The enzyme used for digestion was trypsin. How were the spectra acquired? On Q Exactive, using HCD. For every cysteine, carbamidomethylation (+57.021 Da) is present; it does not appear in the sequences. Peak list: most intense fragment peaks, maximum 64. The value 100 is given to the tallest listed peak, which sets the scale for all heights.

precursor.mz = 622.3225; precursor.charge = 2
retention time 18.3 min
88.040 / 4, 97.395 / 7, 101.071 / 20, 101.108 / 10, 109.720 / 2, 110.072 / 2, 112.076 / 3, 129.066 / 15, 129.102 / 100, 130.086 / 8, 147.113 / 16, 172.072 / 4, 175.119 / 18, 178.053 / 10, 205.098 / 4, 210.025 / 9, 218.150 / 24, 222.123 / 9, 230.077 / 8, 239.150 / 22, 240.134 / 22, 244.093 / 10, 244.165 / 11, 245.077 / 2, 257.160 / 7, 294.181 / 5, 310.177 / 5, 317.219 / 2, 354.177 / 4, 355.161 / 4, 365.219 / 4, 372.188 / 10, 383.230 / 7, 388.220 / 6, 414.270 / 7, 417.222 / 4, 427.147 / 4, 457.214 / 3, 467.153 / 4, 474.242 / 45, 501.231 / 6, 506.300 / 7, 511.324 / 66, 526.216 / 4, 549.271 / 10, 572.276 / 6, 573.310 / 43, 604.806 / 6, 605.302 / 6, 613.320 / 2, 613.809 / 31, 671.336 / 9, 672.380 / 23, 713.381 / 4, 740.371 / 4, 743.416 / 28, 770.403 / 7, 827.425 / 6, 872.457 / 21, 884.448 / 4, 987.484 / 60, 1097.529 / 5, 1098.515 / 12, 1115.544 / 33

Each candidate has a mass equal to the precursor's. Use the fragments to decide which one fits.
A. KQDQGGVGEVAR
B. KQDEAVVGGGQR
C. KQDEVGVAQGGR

B; KQDEAVVGGGQR. Series b and y, matched ions: 6 for A, 16 for B and 10 for C.

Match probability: 99%
Fragment assignments: 987.484 is y10 | 474.242 is y5 | 573.310 is y6 | 1115.544 is y11 | 613.809 is parent-NH3^2 | 743.416 is y8 | 672.380 is y7 | 240.134 is b2-NH3 | 239.150 is b2-H2O | 872.457 is y9 | 101.071 is immonium Q | 175.119 is y1 | 1098.515 is y11-NH3 | 549.271 is y11-H2O^2 | 101.108 is a1 | 372.188 is b3 | 671.336 is b6 | 257.160 is b2 | 770.403 is b7 | 827.425 is b8 | 501.231 is b4 | 1097.529 is y11-H2O | 88.040 is immonium D | 354.177 is b3-H2O | 884.448 is b9 | 172.072 is int. GGG | 417.222 is y4 | 355.161 is b3-NH3 | 457.214 is y5-NH3 | 245.077 is int. DE | 613.320 is parent-H2O^2
Likely also present: GADNGNSDPPVAK, charge 2, m/z 621.29; its peaks: 129.066 is b2 | 147.113 is y1 | 218.150 is y2 | 244.093 is b3 | 317.219 is y3 | 414.270 is y4 | 511.324 is y5 | 713.381 is y7